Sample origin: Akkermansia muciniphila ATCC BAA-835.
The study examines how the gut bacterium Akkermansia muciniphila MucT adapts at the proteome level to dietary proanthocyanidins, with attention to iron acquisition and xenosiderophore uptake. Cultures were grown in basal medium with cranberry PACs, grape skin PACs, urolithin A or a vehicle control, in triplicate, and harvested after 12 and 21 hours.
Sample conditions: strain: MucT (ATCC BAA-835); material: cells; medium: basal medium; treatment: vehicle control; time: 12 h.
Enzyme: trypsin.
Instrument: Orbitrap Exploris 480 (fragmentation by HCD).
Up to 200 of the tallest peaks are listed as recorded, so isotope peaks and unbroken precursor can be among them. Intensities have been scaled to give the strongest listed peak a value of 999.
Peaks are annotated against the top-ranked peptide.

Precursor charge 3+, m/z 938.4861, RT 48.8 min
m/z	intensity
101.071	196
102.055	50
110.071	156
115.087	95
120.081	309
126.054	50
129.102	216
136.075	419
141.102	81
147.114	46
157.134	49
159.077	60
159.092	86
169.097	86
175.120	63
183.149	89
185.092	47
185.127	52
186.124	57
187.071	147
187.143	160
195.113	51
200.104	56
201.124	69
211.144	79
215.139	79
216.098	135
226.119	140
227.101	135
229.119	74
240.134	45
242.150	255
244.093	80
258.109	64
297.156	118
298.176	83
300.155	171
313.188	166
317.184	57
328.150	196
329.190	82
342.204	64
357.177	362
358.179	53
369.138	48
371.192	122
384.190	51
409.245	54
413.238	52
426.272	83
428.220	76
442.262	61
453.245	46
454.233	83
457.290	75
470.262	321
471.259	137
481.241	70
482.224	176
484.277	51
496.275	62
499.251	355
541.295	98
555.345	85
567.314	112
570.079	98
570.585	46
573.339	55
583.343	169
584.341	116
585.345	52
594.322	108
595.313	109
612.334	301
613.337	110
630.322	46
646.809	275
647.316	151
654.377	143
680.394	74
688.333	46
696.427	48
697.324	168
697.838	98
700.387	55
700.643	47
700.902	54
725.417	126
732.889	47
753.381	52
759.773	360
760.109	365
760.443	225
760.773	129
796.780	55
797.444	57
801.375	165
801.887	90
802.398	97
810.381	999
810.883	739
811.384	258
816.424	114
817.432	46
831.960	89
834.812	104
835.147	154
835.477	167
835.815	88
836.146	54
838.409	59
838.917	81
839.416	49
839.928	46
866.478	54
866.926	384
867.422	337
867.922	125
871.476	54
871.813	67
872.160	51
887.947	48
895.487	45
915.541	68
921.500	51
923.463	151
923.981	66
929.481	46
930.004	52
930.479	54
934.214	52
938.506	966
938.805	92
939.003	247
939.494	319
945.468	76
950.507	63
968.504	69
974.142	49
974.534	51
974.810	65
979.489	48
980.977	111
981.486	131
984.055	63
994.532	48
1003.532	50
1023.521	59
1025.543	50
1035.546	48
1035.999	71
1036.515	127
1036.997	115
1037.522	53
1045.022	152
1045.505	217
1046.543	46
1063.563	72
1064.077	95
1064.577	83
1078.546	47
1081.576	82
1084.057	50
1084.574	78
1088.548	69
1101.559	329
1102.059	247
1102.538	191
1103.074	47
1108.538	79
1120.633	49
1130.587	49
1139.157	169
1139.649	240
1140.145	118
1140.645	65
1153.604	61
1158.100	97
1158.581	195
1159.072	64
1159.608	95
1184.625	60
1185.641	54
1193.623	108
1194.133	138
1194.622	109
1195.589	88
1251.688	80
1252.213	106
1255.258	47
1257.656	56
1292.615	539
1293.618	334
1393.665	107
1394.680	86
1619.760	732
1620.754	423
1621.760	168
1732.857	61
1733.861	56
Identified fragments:
175.120,y1 +R
329.190,y3 +GP
457.290,y4 +K
816.424,y7 +TEE
945.468,y8 +E
1108.538,y9 +Y
1292.615,y11 +PS
646.809,y11++
1393.665,y12 +T
697.324,y12++
1619.760,y14 +PE
810.381,y14++
1732.857,y15 +L
866.926,y15++
923.463,y16++ +I
980.977,y17++ +D
1045.022,y18++ +Q
1101.559,y19++ +L
1158.100,y20++ +I
1193.623,y21++ +A
1257.656,y22++ +Q
187.071,b2 +GE
300.155,b3 +L
428.220,b4 +Q
499.251,b5 +A
612.334,b6 +I
725.417,b7 +L
968.504,b9 +QD
1081.576,b10 +I
688.333,y12-H2O++
801.375,y14-H2O++
1035.999,y18-H2O++
1036.515,y18-NH3++
1184.625,y21-H2O++
481.241,b5-H2O
482.224,b5-NH3
594.322,b6-H2O
595.313,b6-NH3
950.507,b9-H2O
1063.563,b10-H2O
159.077,a2
471.259,a5
584.341,a6
157.134,internal AI-CO
183.149,internal LP-CO
185.092,internal PS
185.127,internal AI
186.124,internal KG
200.104,internal QA
201.124,internal DI-CO
211.144,internal LP
216.098,internal QD-CO
227.101,internal PE
229.119,internal DI
242.150,internal LQ
244.093,internal QD
313.188,internal LQA
328.150,internal PET
342.204,internal DIL
357.177,internal LQD
371.192,internal ELQ
426.272,internal LQAI
470.262,internal ILQD
101.071,immonium Q
102.055,immonium E
136.075,immonium Y
358.179,internal LQD isotope
585.345,a6 isotope
613.337,b6 isotope
647.316,y11++ isotope
810.883,y14++ isotope
811.384,y14++ 2nd isotope
817.432,y7 isotope
867.422,y15++ isotope
867.922,y15++ 2nd isotope
981.486,y17++ isotope
1102.059,y19++ isotope
1194.133,y21++ isotope
1293.618,y11 isotope
1394.680,y12 isotope
1620.754,y14 isotope
1621.760,y14 2nd isotope
1733.861,y15 isotope
First choice: GELQAILQDILPETPSYETEEKGPR (confidence 90%)
Mods: none
Calculated monoisotopic mass: 2812.4131 Da
Mass error: +8.3 ppm
Source protein: Ribonuclease 3 (rnc, B2UPF8)
Protein's organism: Akkermansia muciniphila
Observed mass: 2812.436 Da
Order taken from the database: G1-E2, P12-E13, P15-S16, T19-E21, G23-P24